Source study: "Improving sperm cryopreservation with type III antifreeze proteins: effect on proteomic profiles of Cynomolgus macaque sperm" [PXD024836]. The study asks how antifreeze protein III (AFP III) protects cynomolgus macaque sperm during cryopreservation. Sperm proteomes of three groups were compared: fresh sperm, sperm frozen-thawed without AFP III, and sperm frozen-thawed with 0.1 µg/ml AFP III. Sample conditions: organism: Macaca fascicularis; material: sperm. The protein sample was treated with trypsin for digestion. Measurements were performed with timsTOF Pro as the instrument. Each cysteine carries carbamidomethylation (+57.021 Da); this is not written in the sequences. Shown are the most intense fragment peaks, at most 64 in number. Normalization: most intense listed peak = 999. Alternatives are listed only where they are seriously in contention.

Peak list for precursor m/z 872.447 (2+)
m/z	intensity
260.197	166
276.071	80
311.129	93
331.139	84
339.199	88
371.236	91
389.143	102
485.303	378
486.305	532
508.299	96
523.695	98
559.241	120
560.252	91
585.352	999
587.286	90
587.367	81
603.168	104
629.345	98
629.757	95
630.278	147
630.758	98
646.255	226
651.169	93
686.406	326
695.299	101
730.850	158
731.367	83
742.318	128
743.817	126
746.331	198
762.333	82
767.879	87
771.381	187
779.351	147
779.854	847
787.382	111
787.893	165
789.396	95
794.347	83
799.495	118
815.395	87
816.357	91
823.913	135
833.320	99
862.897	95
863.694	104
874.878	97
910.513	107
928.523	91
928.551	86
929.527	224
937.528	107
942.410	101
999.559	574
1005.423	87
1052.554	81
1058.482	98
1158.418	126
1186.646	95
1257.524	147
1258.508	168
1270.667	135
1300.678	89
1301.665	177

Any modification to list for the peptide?
Yes, the peptide has deamidation on N5.

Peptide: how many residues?
The peptide is 15 residues long.

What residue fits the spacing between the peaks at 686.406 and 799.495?
A gap of 113.089 fits leucine or isoleucine (L/I), residue mass 113.084.

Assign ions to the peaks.
260.20 → y2
585.35 → y5
686.41 → y6
799.50 → y7
928.52 → y8
999.56 → y9
1300.68 → y11
730.85 → y12++
787.38 → y13++
559.24 → b5
816.36 → b7
1058.48 → b9
910.51 → y8-H2O
389.14 → int(LCN[Deamidated])

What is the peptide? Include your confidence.
VALCN[Deamidated]WAELTPEVLK
Confidence: 99%
Next best: none in contention

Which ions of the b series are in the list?
b5, b7 and b9.